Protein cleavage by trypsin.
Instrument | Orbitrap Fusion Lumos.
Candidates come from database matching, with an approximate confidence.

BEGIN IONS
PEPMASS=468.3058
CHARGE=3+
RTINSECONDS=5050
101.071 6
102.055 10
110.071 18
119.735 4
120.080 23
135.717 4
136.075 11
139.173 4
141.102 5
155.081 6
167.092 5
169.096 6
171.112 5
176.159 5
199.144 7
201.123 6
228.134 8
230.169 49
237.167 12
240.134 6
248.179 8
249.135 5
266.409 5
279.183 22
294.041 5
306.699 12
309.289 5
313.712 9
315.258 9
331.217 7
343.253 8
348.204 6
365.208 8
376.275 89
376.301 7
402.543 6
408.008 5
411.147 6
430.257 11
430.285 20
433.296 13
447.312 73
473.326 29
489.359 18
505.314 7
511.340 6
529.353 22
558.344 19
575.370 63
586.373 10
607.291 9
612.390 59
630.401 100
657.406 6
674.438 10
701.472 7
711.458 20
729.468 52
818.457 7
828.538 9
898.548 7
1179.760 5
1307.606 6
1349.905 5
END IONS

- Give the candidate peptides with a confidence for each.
  (tmt)-LSVTVVQAK(tmt) [almost certain]

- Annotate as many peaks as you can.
  101.071 (Q immonium), 199.144 (internal-VV), 201.123 (internal-VT), 228.134 (internal-VQ), 230.169 (tag ion), 315.258 (a1), 343.253 (b1), 376.275 (y1), 430.285 (b2), 447.312 (y2), 511.340 (b3-H2O), 529.353 (b3), 558.344 (y3-NH3), 575.370 (y3), 612.390 (b4-H2O), 630.401 (b4), 657.406 (y4-NH3), 674.438 (y4), 701.472 (a5), 711.458 (b5-H2O), 729.468 (b5), 828.538 (b6)

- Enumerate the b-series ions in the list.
  b1, b2, b3, b4, b5 and b6.

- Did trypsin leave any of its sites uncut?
  No site was missed.